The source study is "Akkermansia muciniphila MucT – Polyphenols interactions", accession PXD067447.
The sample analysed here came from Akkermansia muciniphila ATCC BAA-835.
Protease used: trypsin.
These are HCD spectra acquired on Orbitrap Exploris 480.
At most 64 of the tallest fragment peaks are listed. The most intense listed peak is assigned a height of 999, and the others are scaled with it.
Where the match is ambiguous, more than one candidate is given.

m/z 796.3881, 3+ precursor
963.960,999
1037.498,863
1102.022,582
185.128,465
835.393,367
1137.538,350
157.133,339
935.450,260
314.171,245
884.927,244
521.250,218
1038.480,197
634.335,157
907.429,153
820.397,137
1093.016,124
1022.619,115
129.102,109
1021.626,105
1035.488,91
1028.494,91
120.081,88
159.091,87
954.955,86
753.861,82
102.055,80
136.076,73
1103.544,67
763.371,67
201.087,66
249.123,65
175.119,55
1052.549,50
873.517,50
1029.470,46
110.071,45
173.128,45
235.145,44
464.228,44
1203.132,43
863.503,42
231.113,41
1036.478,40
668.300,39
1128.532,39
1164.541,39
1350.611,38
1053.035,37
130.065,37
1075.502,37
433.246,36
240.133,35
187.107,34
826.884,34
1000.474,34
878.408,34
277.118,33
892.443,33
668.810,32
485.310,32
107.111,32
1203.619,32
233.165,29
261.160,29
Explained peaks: 175.119 = y1 +R | 464.228 = y4 +GMT | 521.250 = y5 +G | 634.335 = y6 +L | 763.371 = y7 +E | 820.397 = y8 +G | 907.429 = y9 +S | 1035.488 = y10 +Q | 1164.541 = y11 +E | 1350.611 = y12 +W | 753.861 = y13 2+ +R | 835.393 = y14 2+ +Y | 884.927 = y15 2+ +V | 935.450 = y16 2+ +T | 963.960 = y17 2+ +G | 1037.498 = y18 2+ +F | 1102.022 = y19 2+ +E | 1137.538 = y20 2+ +A | 185.128 = b2 +LA | 314.171 = b3 +E | 826.884 = y14-NH3 2+ | 954.955 = y17-H2O 2+ | 1028.494 = y18-H2O 2+ | 1093.016 = y19-H2O 2+ | 1128.532 = y20-H2O 2+ | 157.133 = a2 | 201.087 = AE internal | 249.123 = EF-CO internal | 277.118 = EF internal | 102.055 = imm. E | 120.081 = imm. F | 136.076 = imm. Y | 159.091 = imm. W
Candidates, best first:
  LAEFGTVYRWEQSGELGGMTR (99%)
Modified residues: none
Molecular formula: C105H159N29O33S
Monoisotopic mass: 2386.1376 Da
Precursor mass error: +2.0 ppm
Explained intensity: 81%
Backbone bonds with an ion: 18 of 20